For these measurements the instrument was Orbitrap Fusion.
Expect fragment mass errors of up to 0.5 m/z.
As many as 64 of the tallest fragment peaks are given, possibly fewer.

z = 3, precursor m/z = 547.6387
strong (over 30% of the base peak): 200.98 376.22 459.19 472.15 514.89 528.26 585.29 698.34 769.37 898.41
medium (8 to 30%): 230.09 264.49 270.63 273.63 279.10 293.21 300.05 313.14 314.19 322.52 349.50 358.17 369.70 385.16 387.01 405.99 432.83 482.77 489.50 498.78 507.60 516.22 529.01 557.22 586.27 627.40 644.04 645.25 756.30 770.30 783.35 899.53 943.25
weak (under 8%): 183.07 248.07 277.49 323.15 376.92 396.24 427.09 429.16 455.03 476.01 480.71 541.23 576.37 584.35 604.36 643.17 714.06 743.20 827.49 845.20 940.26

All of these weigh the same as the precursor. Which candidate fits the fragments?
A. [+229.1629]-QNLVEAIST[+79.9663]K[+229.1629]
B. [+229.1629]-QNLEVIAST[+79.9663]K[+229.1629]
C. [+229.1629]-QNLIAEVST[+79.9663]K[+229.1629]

C
Matching the b and y ions to the spectrum gives 9 for A, 10 for B and 14 for C.

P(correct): 98%
Assigned peaks: y2-H3PO4²⁺ = 230.09, y3-H3PO4²⁺ = 273.63, y2²⁺ = 279.10, b1 = 358.17, y1 = 376.22, b5²⁺ = 385.16, y2-H3PO4 = 459.19, b2 or y6²⁺ = 472.15, precursor-H3PO4³⁺ = 514.89, y7²⁺ = 529.01, y2 = 557.22, y8-H2O²⁺ = 576.37, b9-H3PO4²⁺ = 584.35, b3 or y8²⁺ = 585.29, y4-H3PO4 = 645.25, b4 = 698.34, y4 = 743.20, b5 = 769.37, b5 iso1 = 770.30, b6 = 898.41, b6 iso1 = 899.53, y6 = 943.25